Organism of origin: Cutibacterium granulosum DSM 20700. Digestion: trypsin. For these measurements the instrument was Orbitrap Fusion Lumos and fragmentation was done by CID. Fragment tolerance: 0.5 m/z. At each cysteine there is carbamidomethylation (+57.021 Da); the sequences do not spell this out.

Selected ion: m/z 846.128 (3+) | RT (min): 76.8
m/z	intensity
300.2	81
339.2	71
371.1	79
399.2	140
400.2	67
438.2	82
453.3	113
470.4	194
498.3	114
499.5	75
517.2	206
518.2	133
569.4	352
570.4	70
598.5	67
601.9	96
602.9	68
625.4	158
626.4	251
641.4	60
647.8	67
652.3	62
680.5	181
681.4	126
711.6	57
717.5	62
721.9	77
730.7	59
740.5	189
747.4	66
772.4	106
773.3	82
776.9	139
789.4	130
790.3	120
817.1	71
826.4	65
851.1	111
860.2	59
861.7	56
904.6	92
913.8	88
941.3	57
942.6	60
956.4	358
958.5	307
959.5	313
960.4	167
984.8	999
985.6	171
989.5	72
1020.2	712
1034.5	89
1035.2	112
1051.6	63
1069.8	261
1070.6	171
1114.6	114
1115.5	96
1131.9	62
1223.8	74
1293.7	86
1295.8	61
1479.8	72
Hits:
  ADIVVAGGTEAVIHPLPLAAFSQ(+0.98)MK 35%
Observed mass: 2535.362 Da
Peak assignments: 984.8 [y19^2]; 1020.2 [y20^2]; 956.4 [y18^2]; 569.4 [b6]; 1069.8 [y21^2]; 626.4 [b7]; 680.5 [y20^3]; 399.2 [b4]; 776.9 [y14^2]; 498.3 [b5]; 772.4 [b16^2]; 300.2 [b3]; 570.4 [b6 M+1]; 641.4 [y5]